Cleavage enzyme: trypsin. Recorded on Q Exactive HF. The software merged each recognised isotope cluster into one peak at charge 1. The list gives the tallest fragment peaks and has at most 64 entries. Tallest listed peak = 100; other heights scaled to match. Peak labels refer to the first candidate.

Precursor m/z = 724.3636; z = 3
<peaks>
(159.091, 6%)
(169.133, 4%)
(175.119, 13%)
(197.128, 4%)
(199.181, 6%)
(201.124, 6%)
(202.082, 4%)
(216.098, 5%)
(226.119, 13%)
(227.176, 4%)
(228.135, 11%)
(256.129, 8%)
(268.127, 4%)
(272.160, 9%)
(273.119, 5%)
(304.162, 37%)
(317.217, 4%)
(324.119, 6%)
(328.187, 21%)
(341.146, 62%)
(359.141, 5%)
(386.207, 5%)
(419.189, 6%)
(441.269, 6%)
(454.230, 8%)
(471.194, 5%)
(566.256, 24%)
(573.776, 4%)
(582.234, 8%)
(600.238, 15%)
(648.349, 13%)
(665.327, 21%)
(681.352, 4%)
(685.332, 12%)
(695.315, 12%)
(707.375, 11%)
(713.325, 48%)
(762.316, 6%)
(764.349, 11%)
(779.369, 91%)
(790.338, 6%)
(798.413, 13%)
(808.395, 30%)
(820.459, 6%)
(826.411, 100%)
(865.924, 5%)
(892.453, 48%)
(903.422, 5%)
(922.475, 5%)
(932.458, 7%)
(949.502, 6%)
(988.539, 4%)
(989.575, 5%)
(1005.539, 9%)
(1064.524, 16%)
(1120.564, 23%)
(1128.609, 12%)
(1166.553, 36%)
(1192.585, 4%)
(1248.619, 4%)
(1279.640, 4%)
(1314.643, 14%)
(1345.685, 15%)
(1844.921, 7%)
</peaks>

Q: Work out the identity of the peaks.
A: 175.119 y1 +R, 304.162 y2 +E, 419.189 y3 +D, 566.256 y4 +F, 665.327 y5 +V, 779.369 y6 +N, 892.453 y7 +I, 1005.539 y8 +L, 1120.564 y9 +D, 1248.619 y10 +Q, 1345.685 y11 +P, 681.352 y17(3+), 600.238 b5, 713.325 b6 +L, 826.411 b7 +I, 1166.553 b10 +PQD, 1279.640 b11 +L, 582.234 b5-H2O, 695.315 b6-H2O, 808.395 b7-H2O, 685.332 a6, 798.413 a7, 199.181 internal LI-CO, 226.119 internal PQ, 227.176 internal LI, 228.135 internal IN, 341.146 internal PQD, 454.230 internal IPQD

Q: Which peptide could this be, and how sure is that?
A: EGFHELIPQDLINVFDER [very strong, 99%]